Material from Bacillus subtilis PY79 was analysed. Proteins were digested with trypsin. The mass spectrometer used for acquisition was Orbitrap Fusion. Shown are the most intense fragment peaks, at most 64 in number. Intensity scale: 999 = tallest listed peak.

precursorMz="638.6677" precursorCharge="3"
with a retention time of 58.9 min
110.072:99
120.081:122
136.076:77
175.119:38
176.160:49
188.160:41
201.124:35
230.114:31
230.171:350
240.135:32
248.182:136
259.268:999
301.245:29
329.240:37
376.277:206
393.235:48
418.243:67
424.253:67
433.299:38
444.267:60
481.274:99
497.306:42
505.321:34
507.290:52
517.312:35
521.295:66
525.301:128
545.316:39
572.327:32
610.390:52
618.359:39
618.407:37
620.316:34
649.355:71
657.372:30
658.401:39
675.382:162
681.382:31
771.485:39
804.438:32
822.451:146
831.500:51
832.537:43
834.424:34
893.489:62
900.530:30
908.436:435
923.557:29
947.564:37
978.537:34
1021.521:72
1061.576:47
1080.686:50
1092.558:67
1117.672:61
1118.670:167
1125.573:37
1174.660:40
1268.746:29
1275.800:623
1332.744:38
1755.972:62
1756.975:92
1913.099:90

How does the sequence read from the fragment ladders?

The 3+ precursor at m/z 638.6677 corresponds to a neutral mass of 1912.981 Da.

Here is the y series, read from the C-terminus and starting from water plus a proton (19.018):
y1 175.119: +156.101 = R
y? 418.243: +243.124 = perhaps R + S (order unknown)
y? 517.312: +99.069 = V
y? 618.359: +101.047 = T
y? 675.382: +57.023 = G
y? 822.451: +147.069 = F
y? 893.489: +71.038 = A
Interval from the last y ion to the full peptide (MH+): 1020.50 = an unread stretch

b series, read from the N-terminus, beginning at a proton (1.007):
b1 393.235: +392.228 = Y with the terminal +229.16
b2 521.295: +128.060 = Q
b3 649.355: +128.060 = Q
b? 908.436: +259.081 = perhaps C(+57.02) + V, or M + Q (order unknown)
b? 1021.521: +113.085 = L/I
b? 1092.558: +71.037 = A

So far the sequence reads [+229.1629]-YQQ(259.081 Da)LAFGTV(243.124 Da)R, with masses in place of the unread parts. I and L are not distinguished.

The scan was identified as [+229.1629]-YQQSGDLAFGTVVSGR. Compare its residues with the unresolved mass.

- SGD: calculated 259.080, observed 259.081
- VSG: calculated 243.122, observed 243.124
Whole peptide: calculated 1912.985 Da, measured 1912.981.

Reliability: confident
Explained peaks: 120.081 = immonium F; 136.076 = immonium Y; 175.119 = y1+; 230.171 = tag ion; 393.235 = b1+; 418.243 = y4+; 517.312 = y5+; 521.295 = b2+; 618.359 = y6+; 649.355 = b3+; 657.372 = y7-H2O+; 675.382 = y7+; 804.438 = y8-H2O+; 822.451 = y8+; 893.489 = y9+; 908.436 = b6+; 1021.521 = b7+; 1092.558 = b8+